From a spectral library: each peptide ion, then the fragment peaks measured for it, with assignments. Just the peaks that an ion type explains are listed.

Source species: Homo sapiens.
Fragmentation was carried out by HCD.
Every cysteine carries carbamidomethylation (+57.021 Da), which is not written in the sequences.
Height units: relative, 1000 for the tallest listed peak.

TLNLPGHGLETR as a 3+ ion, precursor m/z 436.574
110.072(105) = imm(H)|175.119(32) = y1|187.144(1000) = a2|195.088(20) = int. GH|
200.139(375) = int. LN-CO|215.139(135) = b2|228.134(128) = int. LN|276.167(125) = y2|
292.141(39) = int. PGH|329.182(27) = b3|356.690(224) = y6²⁺|385.201(86) = y7²⁺|
405.210(24) = y3|424.722(80) = y8-H2O²⁺|433.728(647) = y8²⁺|462.245(13) = int. PGHGL|
490.270(67) = y9²⁺|518.295(22) = y4|538.777(50) = y10-NH3²⁺|547.291(39) = y10²⁺|
575.315(195) = y5|591.289(30) = int. PGHGLE|595.320(20) = y11-NH3²⁺|712.373(50) = y6|
769.395(117) = y7|849.425(19) = y8-NH3|866.448(485) = y8
Certainty: near certain

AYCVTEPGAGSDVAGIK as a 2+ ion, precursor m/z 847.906
129.102(32) = y1-H2O|130.086(27) = y1-NH3|133.043(242) = imm(C(cam))|136.076(80) = imm(Y)|
147.113(43) = y1|207.113(86) = a2|228.135(51) = int. VAG|232.111(119) = int. CV-CO|
235.108(94) = b2|260.107(100) = int. CV|284.125(35) = int. EPG|317.218(39) = y3|
324.101(36) = int. YC|361.155(52) = int. CVT|367.145(34) = a3|388.256(55) = y4|
395.138(315) = b3|485.200(41) = int. PGAGSD|486.255(40) = y11²⁺|487.323(81) = y5|
490.197(29) = int. CVTE|494.206(33) = b4|577.240(16) = b5-H2O|595.253(40) = b5|
602.351(16) = y6|706.285(33) = b6-H2O|724.299(30) = b6|746.400(78) = y8|
817.449(21) = y9|874.455(66) = y10|953.495(33) = y11-H2O|971.515(1000) = y11|
1082.541(54) = y12-H2O|1100.550(86) = y12|1201.605(241) = y13|1300.677(70) = y14
Certainty: near certain

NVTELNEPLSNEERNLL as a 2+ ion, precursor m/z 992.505
186.124(293) = a2|203.102(22) = int. TE-CO|214.119(294) = b2|228.135(65) = int. LN|
231.097(124) = int. TE|244.092(49) = int. NE|297.155(123) = b3-H2O|315.167(98) = b3|
344.182(88) = int. TEL|357.177(49) = int. ELN|426.197(161) = b4-H2O|444.210(187) = b4|
458.225(71) = int. TELN|515.328(62) = y4|529.300(25) = a5|539.278(60) = b5-H2O|
540.270(31) = b5-NH3|541.264(20) = int. PLSNE|557.293(113) = b5|592.813(18) = y10²⁺|
644.369(49) = y5|654.310(63) = b6-NH3|671.341(26) = b6|773.407(27) = y6|
782.366(23) = b7-H2O|783.354(96) = b7-NH3|800.383(192) = b7|887.453(85) = y7|
918.449(21) = b16-NH3²⁺|974.496(164) = y8|1087.574(17) = y9|1167.587(55) = y10-NH3|
1184.628(1000) = y10|1296.623(53) = y11-NH3|1313.665(206) = y11|1410.673(21) = y12-NH3|
1411.673(34) = y12-NH3 iso1|1427.713(341) = y12|1540.792(164) = y13|1669.832(55) = y14
Certainty: near certain

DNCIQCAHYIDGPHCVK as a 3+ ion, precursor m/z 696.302
147.114(170) = y1|202.083(78) = a2|212.067(238) = b2-H2O|213.050(216) = b2-NH3|
230.077(570) = b2|246.181(72) = y2|349.179(72) = y6²⁺|373.082(162) = b3-NH3|
390.109(486) = b3|402.180(152) = int. CIQ|406.214(291) = y3|452.170(194) = int. GPHC|
543.270(192) = y4|613.292(252) = y10²⁺|640.326(74) = y5|728.824(339) = y12²⁺|
783.853(375) = y13-H2O²⁺|784.348(1000) = y13-NH3²⁺|792.856(323) = y13²⁺|812.375(454) = y7|
849.398(434) = y14²⁺|925.457(467) = y8|929.411(243) = y15²⁺|1088.524(494) = y9|
1225.579(217) = y10
Certainty: near certain